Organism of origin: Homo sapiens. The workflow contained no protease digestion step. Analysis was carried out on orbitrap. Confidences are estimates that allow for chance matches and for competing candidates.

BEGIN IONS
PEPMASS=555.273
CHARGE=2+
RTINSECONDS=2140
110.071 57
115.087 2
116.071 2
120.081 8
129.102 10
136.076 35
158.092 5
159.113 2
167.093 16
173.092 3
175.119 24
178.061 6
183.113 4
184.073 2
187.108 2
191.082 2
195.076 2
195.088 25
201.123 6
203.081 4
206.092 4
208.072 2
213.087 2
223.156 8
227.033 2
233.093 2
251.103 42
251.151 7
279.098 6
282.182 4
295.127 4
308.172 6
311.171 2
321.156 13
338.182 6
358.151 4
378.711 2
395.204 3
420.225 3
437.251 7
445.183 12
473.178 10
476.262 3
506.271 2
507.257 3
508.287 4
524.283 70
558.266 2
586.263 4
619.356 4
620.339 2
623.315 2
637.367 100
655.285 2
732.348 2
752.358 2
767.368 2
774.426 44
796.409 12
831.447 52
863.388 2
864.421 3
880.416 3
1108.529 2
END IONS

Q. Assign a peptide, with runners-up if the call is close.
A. DYGHLSVYR, 99%

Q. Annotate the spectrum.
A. 637.367: y5; 524.283: y4; 110.071: Imm-H; 831.447: y7; 774.426: y6; 251.103: a2; 136.076: Imm-Y; 195.088: int GH; 175.119: y1; 167.093: int GH-28; 321.156: y2-17; 445.183: a4; 473.178: b4; 223.156: int HL-28; 437.251: y3; 251.151: int HL; 279.098: b2; 201.123: int LS; 308.172: int GHL; 338.182: y2; 158.092: y1-17; 358.151: int YGH; 183.113: int LS-18; 619.356: y5-18; 586.263: b5; 395.204: int GHLS; 420.225: y3-17; 507.257: y4-17; 506.271: y4-18; 159.113: int SV-28; 378.711: y6-18(2+); 655.285: b6-18; 620.339: y5-17; 558.266: a5; 187.108: int SV

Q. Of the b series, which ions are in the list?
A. b2, b4 and b5.